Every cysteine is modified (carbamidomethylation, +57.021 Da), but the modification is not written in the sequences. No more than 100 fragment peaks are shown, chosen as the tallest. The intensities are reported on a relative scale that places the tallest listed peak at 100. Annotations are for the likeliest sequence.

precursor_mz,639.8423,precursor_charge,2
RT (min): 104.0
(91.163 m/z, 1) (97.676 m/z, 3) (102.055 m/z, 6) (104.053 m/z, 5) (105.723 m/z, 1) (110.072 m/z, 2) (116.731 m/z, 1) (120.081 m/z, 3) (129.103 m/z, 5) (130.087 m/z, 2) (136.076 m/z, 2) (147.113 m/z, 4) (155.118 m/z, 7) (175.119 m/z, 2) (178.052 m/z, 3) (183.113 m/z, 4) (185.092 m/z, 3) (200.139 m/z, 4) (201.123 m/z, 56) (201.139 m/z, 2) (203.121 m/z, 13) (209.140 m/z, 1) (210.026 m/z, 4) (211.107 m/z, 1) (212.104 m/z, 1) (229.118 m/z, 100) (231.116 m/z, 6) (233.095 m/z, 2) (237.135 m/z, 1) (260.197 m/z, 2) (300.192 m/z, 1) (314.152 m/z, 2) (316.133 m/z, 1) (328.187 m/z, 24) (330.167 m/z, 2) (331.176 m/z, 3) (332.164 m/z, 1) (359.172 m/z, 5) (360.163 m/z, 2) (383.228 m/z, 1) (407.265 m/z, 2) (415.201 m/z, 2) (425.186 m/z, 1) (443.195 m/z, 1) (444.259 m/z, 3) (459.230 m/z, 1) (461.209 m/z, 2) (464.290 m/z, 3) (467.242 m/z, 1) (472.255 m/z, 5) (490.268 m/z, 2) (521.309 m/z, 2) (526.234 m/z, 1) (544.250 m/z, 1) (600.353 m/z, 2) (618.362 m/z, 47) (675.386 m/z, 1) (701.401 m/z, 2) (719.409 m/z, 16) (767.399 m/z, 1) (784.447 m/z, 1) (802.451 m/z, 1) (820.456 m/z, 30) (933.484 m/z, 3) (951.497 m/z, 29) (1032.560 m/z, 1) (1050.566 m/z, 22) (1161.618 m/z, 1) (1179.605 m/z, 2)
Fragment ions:
* 147.113 = y1 +K
* 260.197 = y2 +L
* 407.265 = y3 +F
* 464.290 = y4 +G
* 521.309 = y5 +G
* 618.362 = y6 +P
* 719.409 = y7 +T
* 820.456 = y8 +T
* 951.497 = y9 +M
* 1050.566 = y10 +V
* 1179.605 = y11 +E
* 229.118 = b2 +VE
* 328.187 = b3 +V
* 459.230 = b4 +M
* 129.103 = y1-H2O
* 130.087 = y1-NH3
* 701.401 = y7-H2O
* 802.451 = y8-H2O
* 933.484 = y9-H2O
* 467.242 = y9-H2O++
* 1032.560 = y10-H2O
* 211.107 = b2-H2O
* 201.123 = a2
* 300.192 = a3
* 203.121 = internal VM-CO
* 212.104 = internal PGG
* 231.116 = internal VM
* 233.095 = internal MT
* 314.152 = internal VMT-H2O
* 332.164 = internal VMT
* 359.172 = internal PGGF
* 461.209 = internal EVMT
* 472.255 = internal PGGFL
* 102.055 = E immonium
* 104.053 = M immonium
* 120.081 = F immonium
Interpretation: VEVMTTPGGFLK - 99%
Modifications: none
Chemical formula: C58H95N13O17S
Calculated mass: 1277.6690 Da
Error: +0.8 ppm
Matched intensity: 86%
Backbone bonds with an ion: 11 of 11
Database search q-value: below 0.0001
Protein: Uncharacterized protein (LtaPh_2206691, A0A640KGV0)
Species: Leishmania tarentolae

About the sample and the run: The study's record names Leishmania tarentolae and Trypanosoma cruzi cruzi. The digest was prepared with trypsin. The instrument was Q Exactive, and the fragmentation method was HCD.